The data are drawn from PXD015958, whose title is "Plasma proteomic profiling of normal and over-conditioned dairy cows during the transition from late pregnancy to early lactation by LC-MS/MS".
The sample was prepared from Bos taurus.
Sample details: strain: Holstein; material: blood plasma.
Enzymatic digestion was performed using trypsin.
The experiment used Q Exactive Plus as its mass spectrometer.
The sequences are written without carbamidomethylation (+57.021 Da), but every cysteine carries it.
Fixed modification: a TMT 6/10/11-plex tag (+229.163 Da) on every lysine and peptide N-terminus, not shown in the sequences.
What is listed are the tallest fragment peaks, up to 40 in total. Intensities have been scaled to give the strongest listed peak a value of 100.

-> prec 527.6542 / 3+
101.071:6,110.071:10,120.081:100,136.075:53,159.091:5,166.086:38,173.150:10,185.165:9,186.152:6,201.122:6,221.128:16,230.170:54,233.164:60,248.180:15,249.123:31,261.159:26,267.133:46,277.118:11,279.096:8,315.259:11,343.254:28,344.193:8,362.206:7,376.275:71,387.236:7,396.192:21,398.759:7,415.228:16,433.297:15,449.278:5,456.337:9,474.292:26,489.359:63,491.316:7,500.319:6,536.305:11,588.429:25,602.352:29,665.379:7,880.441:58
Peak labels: 376.28 y1+, 489.36 y2+, 588.43 y3+, 343.25 b1+, 474.29 b2+, 602.35 b3+, 880.44 b5+, 315.26 a1+, 101.07 imm. Q, 136.08 imm. Y, 230.17 tag ion
Possible identities:
1. LMQYDIVIK | 0.99
Formula: C68[13C]8H127N13[15N]2O18S; Error: -0.4 ppm; Backbone bonds with an ion: 7 of 8; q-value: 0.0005; Protein: Inter-alpha-trypsin inhibitor heavy chain H1 (ITIH1, Q0VCM5); Protein's organism: Bos taurus; Neutral mass: 1579.941 Da